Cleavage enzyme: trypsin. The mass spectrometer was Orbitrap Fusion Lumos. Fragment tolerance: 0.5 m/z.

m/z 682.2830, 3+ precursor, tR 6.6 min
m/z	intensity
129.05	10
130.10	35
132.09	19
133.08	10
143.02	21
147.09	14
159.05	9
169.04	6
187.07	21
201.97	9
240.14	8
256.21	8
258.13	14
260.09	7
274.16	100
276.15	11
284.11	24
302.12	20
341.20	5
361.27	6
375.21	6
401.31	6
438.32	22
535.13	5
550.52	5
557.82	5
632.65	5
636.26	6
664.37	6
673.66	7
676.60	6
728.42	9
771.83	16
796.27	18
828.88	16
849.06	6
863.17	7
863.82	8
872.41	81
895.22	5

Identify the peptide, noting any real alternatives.
DWSNSSDRDSVC[Carbamidomethyl]TC[Carbamidomethyl]VEK [99%]

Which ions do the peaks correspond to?
y1-H2O 129.05, y1-NH3 130.10, y1 147.09, imm W 159.05, y2-H2O 258.13, a2 274.16, y2 276.15, b2-H2O 284.11, b2 302.12, a3 361.27, y3 375.21, y4 535.13, y5 636.26, y12++ 728.42, y13++ 771.83, y6 796.27, y14++ 828.88, y15++ 872.41, y7 895.22

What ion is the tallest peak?
Assignment for m/z 274.16: a2, i.e. the first 2 residues (DW), charge 1+, minus CO.

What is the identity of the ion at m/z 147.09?
That's y1 at m/z 147.09, in other words the last residue (K), charge 1+.

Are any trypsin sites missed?
Number missed: 1, directly after R8.